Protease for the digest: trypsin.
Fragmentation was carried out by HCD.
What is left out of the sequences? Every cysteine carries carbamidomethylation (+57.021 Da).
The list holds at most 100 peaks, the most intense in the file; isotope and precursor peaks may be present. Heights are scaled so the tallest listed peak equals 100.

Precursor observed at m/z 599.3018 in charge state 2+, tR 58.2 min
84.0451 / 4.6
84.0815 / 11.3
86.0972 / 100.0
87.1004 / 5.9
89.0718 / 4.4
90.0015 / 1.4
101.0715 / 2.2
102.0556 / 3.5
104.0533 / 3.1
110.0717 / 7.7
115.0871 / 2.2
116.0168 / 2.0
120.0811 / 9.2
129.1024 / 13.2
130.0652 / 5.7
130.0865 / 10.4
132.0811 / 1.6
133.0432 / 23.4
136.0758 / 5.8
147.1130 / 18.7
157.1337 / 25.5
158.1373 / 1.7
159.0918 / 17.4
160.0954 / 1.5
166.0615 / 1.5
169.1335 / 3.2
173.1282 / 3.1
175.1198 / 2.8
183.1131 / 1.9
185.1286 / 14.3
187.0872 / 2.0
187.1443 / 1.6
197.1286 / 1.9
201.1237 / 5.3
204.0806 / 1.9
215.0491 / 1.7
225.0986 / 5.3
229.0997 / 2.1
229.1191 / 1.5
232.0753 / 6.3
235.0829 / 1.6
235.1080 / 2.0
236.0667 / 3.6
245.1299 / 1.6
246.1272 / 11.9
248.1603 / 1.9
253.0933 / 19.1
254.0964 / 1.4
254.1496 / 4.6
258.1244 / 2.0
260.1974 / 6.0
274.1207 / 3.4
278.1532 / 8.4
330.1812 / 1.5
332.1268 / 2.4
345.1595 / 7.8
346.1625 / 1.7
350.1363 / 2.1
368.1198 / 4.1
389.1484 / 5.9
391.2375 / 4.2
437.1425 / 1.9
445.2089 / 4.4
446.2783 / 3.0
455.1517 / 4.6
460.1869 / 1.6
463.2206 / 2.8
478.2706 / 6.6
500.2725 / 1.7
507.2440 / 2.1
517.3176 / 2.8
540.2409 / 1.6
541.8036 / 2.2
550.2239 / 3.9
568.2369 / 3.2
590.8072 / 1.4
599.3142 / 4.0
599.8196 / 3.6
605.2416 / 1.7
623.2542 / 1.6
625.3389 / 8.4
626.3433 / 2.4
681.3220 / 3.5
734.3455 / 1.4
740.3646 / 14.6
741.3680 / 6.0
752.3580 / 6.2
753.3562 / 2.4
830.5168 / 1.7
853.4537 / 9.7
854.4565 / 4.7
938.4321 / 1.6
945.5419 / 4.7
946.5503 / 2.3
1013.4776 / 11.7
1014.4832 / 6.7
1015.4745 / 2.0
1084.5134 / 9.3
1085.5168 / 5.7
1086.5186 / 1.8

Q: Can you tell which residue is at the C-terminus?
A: Lysine [K].

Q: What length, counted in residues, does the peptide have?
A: Its length is 10 residues.

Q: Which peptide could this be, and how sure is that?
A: IACLDFSLMK
Match confidence: 90%

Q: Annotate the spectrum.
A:
  84.0815 Imm-K-NH3
  86.0972 Imm-L/I
  87.1004 Imm-L/I isotope
  104.0533 Imm-M
  120.0811 Imm-F
  129.1024 y1-H2O+
  130.0865 y1-NH3+
  133.0432 Imm-C(cam)
  147.1130 y1+
  157.1337 a2+
  158.1373 a2+ isotope
  173.1282 internal SL-CO
  183.1131 internal SL-H2O
  185.1286 b2+
  201.1237 internal SL
  204.0806 internal AC-CO
  229.1191 internal LD
  232.0753 internal AC
  235.1080 internal FS
  245.1299 internal LM
  246.1272 internal CL-CO
  274.1207 internal CL
  278.1532 y2+
  332.1268 internal DFS-H2O
  345.1595 b3+
  346.1625 b3+ isotope
  350.1363 internal DFS
  389.1484 internal CLD
  391.2375 y3+
  460.1869 internal ACLD
  463.2206 internal LDFS
  478.2706 y4+
  507.2440 y8++
  625.3389 y5+
  626.3433 y5+ isotope
  740.3646 y6+
  741.3680 y6+ isotope
  853.4537 y7+
  854.4565 y7+ isotope
  1013.4776 y8+
  1014.4832 y8+ isotope
  1084.5134 y9+
  1085.5168 y9+ isotope
  1086.5186 y9+ 2nd isotope